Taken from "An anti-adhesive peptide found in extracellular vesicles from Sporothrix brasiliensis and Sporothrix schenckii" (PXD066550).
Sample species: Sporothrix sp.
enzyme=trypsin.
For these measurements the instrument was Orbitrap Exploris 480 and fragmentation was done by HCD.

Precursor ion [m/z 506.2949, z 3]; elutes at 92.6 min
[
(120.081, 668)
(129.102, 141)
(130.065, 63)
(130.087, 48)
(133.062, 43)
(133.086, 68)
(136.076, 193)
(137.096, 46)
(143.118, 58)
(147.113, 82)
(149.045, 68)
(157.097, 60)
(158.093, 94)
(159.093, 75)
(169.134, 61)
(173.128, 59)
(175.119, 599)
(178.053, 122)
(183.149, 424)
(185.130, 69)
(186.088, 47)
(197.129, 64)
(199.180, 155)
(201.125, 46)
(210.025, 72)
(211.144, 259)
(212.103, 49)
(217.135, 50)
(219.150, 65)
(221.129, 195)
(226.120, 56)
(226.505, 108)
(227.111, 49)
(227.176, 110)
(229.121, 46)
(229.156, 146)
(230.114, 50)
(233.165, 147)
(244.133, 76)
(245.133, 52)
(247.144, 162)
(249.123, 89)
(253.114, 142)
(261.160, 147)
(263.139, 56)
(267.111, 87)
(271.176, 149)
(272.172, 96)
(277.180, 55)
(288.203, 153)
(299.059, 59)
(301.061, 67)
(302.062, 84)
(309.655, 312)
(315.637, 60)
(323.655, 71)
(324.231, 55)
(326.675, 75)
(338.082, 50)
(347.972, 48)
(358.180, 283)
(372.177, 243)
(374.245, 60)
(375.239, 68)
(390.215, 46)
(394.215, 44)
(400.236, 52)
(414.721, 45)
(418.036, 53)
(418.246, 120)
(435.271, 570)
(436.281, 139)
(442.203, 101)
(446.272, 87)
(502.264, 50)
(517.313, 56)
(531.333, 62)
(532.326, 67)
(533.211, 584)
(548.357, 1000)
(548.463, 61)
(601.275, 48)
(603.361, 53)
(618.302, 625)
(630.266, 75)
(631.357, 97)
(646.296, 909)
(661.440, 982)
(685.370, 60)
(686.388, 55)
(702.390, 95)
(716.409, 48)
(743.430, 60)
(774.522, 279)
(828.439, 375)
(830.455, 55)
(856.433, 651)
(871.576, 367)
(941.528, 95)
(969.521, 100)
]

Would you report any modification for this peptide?
Yes. The peptide carries the following: carbamidomethylation on C4.

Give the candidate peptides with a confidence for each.
* SREC[Carbamidomethyl]LPLIIFLR [0.99]

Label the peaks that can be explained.
120.081 [imm F], 158.093 [y1-NH3], 175.119 [y1], 183.149 [internal LP-CO], 199.180 [internal LI-CO], 211.144 [internal LP], 227.111 [b2-NH3], 227.176 [internal LI], 233.165 [internal IF-CO], 261.160 [internal IF], 267.111 [b4²⁺], 271.176 [y2-NH3], 288.203 [y2], 323.655 [b5²⁺], 324.231 [internal LPL], 372.177 [b6²⁺], 374.245 [internal IIF], 418.246 [y3-NH3], 435.271 [y3], 531.333 [y4-NH3], 533.211 [b4], 548.357 [y4], 618.302 [a5], 646.296 [b5], 661.440 [y5], 774.522 [y6], 828.439 [a7], 856.433 [b7], 871.576 [y7], 941.528 [a8], 969.521 [b8]